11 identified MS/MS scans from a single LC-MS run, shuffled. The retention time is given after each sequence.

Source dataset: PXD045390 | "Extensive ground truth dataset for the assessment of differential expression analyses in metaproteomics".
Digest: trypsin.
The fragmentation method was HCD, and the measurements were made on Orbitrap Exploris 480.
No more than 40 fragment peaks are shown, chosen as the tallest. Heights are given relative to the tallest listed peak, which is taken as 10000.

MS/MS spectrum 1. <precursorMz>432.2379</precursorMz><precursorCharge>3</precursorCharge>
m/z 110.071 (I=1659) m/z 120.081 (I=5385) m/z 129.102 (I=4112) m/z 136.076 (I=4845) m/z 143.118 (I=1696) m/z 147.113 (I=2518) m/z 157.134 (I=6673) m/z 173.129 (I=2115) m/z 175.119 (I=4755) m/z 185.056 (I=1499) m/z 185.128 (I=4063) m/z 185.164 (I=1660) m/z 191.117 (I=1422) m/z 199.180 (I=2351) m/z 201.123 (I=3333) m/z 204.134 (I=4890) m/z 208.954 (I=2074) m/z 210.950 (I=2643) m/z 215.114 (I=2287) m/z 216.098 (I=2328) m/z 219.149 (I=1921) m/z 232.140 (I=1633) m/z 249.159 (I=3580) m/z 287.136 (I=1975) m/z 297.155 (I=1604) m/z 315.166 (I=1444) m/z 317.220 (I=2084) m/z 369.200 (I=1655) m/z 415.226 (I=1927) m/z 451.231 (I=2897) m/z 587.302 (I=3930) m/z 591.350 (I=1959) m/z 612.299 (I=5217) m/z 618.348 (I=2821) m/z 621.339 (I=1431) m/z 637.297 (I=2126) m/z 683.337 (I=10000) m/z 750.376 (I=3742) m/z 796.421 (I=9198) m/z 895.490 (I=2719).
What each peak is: [(175.12, "y1"), (232.14, "y2"), (369.20, "y3"), (612.30, "y5"), (683.34, "y6"), (796.42, "y7"), (895.49, "y8"), (185.13, "b2"), (215.11, "y2-NH3"), (157.13, "a2"), (287.14, "internal ANT"), (297.16, "internal NTV-H2O"), (315.17, "internal NTV"), (110.07, "imm(H)")]
Top hit: IANTVIAGWHGR [firm]
tR = 59.3 min

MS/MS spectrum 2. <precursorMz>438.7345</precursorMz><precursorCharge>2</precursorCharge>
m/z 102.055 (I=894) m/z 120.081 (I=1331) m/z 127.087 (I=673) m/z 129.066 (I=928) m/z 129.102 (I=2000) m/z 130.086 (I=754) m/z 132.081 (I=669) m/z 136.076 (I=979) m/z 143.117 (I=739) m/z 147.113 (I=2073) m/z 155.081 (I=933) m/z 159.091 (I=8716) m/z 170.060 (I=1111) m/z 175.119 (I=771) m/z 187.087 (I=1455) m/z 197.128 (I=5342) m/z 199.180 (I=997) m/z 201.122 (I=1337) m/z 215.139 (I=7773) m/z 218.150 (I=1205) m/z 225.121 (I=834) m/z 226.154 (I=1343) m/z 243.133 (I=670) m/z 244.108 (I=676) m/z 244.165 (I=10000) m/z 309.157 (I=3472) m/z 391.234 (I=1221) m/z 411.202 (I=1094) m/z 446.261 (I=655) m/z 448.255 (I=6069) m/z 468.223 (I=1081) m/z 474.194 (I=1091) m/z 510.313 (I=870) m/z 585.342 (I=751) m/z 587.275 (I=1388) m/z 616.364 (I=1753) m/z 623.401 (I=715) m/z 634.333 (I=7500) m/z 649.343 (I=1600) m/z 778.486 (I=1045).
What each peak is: [(147.11, "y1"), (244.17, "y2"), (391.23, "y3"), (448.26, "y4"), (634.33, "y5"), (243.13, "b2"), (129.10, "y1-H2O"), (130.09, "y1-NH3"), (226.15, "y2-H2O"), (309.16, "y5-NH3²⁺"), (225.12, "b2-H2O"), (411.20, "b3-H2O"), (468.22, "b4-H2O"), (102.06, "a1"), (215.14, "a2"), (244.11, "internal WG"), (120.08, "imm(F)"), (159.09, "imm(W)")]
Top hit: EIWGFPK [firm]
Likely interfering peptide: DSDRIIGLLDAK (3+, m/z 439.25): y2 218.15, y4 446.26, b4 474.19, b5 587.28, y6 616.36
tR = 86.6 min

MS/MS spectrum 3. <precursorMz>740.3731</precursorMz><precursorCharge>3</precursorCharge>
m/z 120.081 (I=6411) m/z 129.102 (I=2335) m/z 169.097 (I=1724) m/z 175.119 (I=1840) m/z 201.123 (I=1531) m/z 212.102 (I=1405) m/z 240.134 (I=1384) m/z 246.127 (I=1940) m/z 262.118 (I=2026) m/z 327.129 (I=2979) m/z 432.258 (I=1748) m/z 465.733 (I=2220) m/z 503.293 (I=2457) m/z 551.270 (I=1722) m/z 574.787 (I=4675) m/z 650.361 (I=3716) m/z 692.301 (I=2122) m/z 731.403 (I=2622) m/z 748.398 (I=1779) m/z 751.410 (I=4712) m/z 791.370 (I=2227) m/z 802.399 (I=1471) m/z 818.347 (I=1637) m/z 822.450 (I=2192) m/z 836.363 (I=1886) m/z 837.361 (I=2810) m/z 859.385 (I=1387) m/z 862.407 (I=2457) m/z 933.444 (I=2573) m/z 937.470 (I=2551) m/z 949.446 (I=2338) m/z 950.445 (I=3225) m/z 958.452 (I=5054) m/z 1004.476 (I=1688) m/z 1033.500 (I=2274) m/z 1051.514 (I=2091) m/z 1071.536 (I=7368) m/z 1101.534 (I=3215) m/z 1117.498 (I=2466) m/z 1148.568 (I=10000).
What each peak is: [(175.12, "y1"), (432.26, "y4"), (503.29, "y5"), (650.36, "y6"), (751.41, "y7"), (822.45, "y8"), (937.47, "y9"), (1051.51, "y10"), (1148.57, "y11"), (574.79, "y11²⁺"), (262.12, "b2"), (859.39, "b8"), (958.45, "b9"), (1071.54, "b10"), (1033.50, "y10-H2O"), (201.12, "internal TV"), (212.10, "internal PN"), (327.13, "internal PND"), (120.08, "imm(F)")]
Top hit: FNAGFAHNVIPNDATFAGTVR [firm]
Likely interfering peptide: AHYALM(+15.99)DIDAPAAAVQEMER (3+, m/z 740.01): y5 692.30, y6 791.37, b7 818.35, y7 862.41, y8 933.44, y9 1004.48, y10 1101.53, b10 1117.50
tR = 93.9 min

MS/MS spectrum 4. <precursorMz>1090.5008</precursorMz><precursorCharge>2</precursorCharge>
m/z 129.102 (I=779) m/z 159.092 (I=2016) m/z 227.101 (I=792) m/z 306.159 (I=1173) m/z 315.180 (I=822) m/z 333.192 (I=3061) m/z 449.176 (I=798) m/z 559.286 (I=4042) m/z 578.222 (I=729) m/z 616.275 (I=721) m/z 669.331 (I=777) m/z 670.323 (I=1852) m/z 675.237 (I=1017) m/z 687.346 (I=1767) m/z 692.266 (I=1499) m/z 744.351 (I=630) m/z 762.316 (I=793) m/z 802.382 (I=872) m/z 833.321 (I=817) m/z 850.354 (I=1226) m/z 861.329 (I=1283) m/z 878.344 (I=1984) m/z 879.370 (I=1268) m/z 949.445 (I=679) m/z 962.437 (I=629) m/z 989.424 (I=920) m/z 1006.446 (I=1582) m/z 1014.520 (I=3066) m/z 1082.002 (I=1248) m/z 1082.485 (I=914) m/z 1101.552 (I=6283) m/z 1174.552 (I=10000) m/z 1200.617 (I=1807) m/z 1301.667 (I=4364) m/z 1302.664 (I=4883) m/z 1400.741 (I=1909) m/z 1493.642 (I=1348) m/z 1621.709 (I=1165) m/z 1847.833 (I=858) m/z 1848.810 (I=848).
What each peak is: [(333.19, "y2"), (559.29, "y4"), (687.35, "y5"), (802.38, "y6"), (949.45, "y7"), (1174.55, "y9"), (1302.66, "y10"), (449.18, "b3"), (578.22, "b4"), (692.27, "b5"), (878.34, "b6"), (1006.45, "b7"), (616.28, "b9²⁺"), (1493.64, "b11"), (1621.71, "b12"), (1847.83, "b14"), (129.10, "y1-H2O"), (315.18, "y2-H2O"), (669.33, "y5-H2O"), (670.32, "y5-NH3"), (675.24, "b5-NH3"), (861.33, "b6-NH3"), (989.42, "b7-NH3"), (306.16, "a2"), (850.35, "a6"), (1082.00, "p-NH3²⁺"), (227.10, "internal PE"), (159.09, "imm(W)")]
Top hit: WFDENWKPQFDQPEWK [firm]
Likely interfering peptide: SMMTTDLVTVSPEATVAEAAR (2+, m/z 1090.54): y10 1014.52, y11 1101.55, y12 1200.62, y13 1301.67, y14 1400.74
tR = 107.7 min

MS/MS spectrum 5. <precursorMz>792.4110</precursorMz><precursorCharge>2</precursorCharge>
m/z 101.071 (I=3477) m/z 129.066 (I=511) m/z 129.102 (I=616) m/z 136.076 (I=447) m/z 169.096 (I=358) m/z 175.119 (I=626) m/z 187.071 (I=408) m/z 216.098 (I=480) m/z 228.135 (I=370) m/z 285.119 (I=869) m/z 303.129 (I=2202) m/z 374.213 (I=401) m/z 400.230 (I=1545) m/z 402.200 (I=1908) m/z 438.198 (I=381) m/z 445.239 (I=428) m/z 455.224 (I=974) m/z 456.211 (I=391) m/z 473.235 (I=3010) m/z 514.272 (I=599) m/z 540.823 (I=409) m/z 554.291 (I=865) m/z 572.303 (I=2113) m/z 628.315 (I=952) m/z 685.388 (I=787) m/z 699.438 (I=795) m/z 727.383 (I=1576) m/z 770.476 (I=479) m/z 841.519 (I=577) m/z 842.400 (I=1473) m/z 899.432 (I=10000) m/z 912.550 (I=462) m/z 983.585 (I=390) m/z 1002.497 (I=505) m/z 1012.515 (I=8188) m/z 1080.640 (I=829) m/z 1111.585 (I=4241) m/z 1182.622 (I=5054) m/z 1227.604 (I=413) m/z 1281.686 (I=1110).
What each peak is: [(175.12, "y1"), (400.23, "y3"), (514.27, "y4"), (628.32, "y5"), (727.38, "y6"), (899.43, "y8"), (1012.52, "y9"), (1111.59, "y10"), (1182.62, "y11"), (1281.69, "y12"), (303.13, "b3"), (402.20, "b4"), (473.24, "b5"), (572.30, "b6"), (685.39, "b7"), (285.12, "b3-H2O"), (455.22, "b5-H2O"), (456.21, "b5-NH3"), (554.29, "b6-H2O"), (445.24, "a5"), (216.10, "internal SQ"), (228.14, "internal QV"), (101.07, "imm(Q)")]
Top hit: SSQVAVLGDVNNPQR [firm]
tR = 66.6 min

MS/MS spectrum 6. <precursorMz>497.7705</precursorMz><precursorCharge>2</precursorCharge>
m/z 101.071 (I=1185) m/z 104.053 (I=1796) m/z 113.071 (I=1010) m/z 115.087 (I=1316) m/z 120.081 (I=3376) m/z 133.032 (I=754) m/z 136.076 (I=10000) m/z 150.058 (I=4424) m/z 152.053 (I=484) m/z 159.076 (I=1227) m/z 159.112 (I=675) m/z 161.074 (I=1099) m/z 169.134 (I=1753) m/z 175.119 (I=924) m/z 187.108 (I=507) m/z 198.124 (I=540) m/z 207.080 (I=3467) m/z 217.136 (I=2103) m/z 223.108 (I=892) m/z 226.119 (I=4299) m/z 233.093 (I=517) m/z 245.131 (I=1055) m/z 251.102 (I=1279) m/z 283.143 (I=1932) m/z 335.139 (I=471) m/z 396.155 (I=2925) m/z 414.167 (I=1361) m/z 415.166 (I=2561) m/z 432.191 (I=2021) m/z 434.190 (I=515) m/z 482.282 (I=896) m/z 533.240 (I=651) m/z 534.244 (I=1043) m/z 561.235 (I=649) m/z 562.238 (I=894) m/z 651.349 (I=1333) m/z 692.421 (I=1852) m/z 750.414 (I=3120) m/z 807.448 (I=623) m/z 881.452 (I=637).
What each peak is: [(175.12, "y1"), (651.35, "y5"), (750.41, "y6"), (881.45, "y7"), (245.13, "b2"), (217.14, "a2"), (104.05, "imm(M)"), (120.08, "imm(F)")]
Top hit: LMVTDFIR [firm]
Likely interfering peptide: YSYFPQGM (2+, m/z 496.71): y1 150.06, y2 207.08, b2 251.10, y3 335.14, b3 414.17, y4 432.19, b4 561.24
tR = 100.4 min

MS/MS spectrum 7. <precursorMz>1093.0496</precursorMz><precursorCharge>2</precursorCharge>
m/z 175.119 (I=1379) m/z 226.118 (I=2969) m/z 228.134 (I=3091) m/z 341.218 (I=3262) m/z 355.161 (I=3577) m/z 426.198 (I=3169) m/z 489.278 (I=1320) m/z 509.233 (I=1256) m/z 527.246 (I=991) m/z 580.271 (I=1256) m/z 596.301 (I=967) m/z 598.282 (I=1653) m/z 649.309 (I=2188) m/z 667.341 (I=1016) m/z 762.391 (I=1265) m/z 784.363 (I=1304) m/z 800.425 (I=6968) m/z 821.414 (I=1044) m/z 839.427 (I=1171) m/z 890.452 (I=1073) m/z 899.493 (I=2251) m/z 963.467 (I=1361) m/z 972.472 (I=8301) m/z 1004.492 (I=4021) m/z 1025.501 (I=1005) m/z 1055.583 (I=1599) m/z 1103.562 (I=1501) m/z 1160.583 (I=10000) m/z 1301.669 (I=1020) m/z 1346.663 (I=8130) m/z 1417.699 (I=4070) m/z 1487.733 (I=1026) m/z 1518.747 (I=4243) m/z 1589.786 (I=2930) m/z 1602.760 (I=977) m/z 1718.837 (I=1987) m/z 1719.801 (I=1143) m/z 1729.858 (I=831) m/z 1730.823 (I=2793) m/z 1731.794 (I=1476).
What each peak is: [(175.12, "y1"), (489.28, "y5"), (649.31, "y6"), (762.39, "y7"), (890.45, "y8"), (1004.49, "y9"), (1103.56, "y10"), (1160.58, "y11"), (1346.66, "y12"), (1417.70, "y13"), (1518.75, "y14"), (1589.79, "y15"), (1718.84, "y16"), (972.47, "y18²⁺"), (596.30, "b6"), (667.34, "b7"), (839.43, "b9"), (1025.50, "b10"), (963.47, "y18-H2O²⁺"), (821.41, "b9-H2O"), (226.12, "internal PQ"), (355.16, "internal PQE"), (426.20, "internal PQEA"), (527.25, "internal PQEAT"), (598.28, "internal PQEATA")]
Top hit: AGIPQEATAWGVNQLC(+57.02)GSGLR [firm]
Likely interfering peptide: VQLIGADGENMGVVPTDQALR (2+, m/z 1092.06): b2 228.13, b3 341.22, y7 800.43, y8 899.49, y10 1055.58
tR = 105.3 min

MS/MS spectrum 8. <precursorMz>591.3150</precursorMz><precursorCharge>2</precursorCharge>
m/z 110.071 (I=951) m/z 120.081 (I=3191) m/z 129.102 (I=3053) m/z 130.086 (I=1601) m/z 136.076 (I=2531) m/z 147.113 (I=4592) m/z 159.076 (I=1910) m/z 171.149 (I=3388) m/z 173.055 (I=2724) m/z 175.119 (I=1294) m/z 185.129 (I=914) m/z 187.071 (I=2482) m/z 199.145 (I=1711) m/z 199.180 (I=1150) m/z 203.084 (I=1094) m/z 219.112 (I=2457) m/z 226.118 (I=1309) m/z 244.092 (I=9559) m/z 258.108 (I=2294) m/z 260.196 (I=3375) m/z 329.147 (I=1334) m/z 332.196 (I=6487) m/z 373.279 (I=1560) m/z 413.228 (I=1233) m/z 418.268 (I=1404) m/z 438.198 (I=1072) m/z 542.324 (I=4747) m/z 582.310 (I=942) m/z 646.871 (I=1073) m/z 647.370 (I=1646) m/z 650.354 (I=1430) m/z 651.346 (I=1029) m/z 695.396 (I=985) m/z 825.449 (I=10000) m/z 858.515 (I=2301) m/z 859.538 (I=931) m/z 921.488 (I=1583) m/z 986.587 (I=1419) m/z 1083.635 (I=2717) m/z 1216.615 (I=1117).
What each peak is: [(147.11, "y1"), (260.20, "y2"), (825.45, "y7"), (413.23, "y7²⁺"), (173.06, "b2"), (244.09, "b3"), (129.10, "y1-H2O"), (130.09, "y1-NH3"), (582.31, "p-H2O²⁺"), (185.13, "internal AI"), (219.11, "internal AF"), (332.20, "internal AFL"), (120.08, "imm(F)"), (136.08, "imm(Y)")]
Top hit: DGAIPSYAFLK [firm]
tR = 101.1 min

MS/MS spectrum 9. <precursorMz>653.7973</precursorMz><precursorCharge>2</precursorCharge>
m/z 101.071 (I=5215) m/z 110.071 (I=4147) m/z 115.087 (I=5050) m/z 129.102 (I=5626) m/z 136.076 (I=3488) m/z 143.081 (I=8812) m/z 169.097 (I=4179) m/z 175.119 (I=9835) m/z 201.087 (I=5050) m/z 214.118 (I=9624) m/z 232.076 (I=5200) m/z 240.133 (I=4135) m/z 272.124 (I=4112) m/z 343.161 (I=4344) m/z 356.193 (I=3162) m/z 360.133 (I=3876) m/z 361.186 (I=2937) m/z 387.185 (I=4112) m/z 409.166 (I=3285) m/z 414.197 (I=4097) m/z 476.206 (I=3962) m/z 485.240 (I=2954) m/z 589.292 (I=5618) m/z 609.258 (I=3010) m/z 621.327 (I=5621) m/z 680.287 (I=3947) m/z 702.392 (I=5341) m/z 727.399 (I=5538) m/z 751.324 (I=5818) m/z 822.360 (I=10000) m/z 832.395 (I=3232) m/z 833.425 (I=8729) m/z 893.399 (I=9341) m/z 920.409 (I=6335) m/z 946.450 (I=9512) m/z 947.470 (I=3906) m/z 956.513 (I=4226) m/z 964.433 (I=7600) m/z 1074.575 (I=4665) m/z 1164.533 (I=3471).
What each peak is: [(175.12, "y1"), (361.19, "y3"), (476.21, "y4"), (589.29, "y5"), (832.40, "y7"), (946.45, "y8"), (143.08, "b2"), (214.12, "b3"), (115.09, "a2")]
Top hit: AAAM(+15.99)NGWIDGER [firm]
Likely interfering peptide: AC(+57.02)QLMQQSLAR (2+, m/z 653.32): b2 232.08, b3 360.13, y6 702.39, y7 833.43, y9 1074.58
tR = 59.6 min

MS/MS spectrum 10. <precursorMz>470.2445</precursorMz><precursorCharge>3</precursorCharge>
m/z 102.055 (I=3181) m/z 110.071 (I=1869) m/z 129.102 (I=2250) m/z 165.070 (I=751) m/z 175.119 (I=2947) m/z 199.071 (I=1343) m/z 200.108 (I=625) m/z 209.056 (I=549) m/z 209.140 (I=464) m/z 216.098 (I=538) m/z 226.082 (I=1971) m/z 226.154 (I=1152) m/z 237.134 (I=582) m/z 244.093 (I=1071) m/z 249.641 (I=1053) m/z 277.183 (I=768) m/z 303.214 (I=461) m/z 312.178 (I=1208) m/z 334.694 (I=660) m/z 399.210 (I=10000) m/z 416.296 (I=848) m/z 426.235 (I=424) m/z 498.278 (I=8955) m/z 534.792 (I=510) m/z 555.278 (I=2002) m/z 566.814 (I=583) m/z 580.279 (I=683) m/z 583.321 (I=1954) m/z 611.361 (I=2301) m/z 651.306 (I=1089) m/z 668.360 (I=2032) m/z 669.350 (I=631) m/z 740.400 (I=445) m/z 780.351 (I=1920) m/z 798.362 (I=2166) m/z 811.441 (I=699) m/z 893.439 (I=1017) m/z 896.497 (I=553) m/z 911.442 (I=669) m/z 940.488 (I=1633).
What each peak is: [(175.12, "y1"), (312.18, "y2"), (399.21, "y3"), (200.11, "y3²⁺"), (498.28, "y4"), (249.64, "y4²⁺"), (611.36, "y5"), (740.40, "y6"), (811.44, "y7"), (940.49, "y8"), (534.79, "y9²⁺"), (583.32, "y10²⁺"), (244.09, "b2"), (798.36, "b7"), (911.44, "b8"), (226.08, "b2-H2O"), (580.28, "b5-H2O"), (651.31, "b6-H2O"), (780.35, "b7-H2O"), (893.44, "b8-H2O"), (102.06, "a1"), (216.10, "a2"), (226.15, "internal PK"), (426.24, "internal PKEA"), (555.28, "internal PKEAE"), (668.36, "internal PKEAEI"), (110.07, "imm(H)")]
Top hit: ENPKEAEIVSHR [firm]
tR = 36.3 min

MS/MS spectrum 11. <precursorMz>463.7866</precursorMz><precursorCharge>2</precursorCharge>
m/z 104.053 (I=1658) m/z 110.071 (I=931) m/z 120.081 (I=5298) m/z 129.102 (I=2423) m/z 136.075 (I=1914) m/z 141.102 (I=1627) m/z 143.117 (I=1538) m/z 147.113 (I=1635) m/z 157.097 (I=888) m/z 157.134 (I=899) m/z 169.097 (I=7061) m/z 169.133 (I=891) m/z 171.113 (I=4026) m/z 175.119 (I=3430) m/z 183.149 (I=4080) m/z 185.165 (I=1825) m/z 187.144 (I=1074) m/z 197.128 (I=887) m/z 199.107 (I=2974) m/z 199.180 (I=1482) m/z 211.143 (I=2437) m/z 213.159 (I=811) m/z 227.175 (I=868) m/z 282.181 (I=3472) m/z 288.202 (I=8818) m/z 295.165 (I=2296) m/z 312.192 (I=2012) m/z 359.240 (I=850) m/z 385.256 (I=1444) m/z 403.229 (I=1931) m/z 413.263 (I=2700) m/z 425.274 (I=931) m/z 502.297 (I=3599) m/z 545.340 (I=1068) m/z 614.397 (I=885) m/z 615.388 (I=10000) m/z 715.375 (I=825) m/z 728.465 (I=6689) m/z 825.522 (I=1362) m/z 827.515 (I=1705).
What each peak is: [(175.12, "y1"), (288.20, "y2"), (403.23, "y3"), (502.30, "y4"), (615.39, "y5"), (728.47, "y6"), (825.52, "y7"), (413.26, "y7²⁺"), (199.11, "b2"), (312.19, "b3"), (425.27, "b4"), (171.11, "a2"), (183.15, "internal PI-CO"), (185.17, "internal LV-CO"), (199.18, "internal IL-CO"), (211.14, "internal PI"), (213.16, "internal LV"), (227.18, "internal IL")]
Top hit: TPILVDLR [firm]
tR = 85.6 min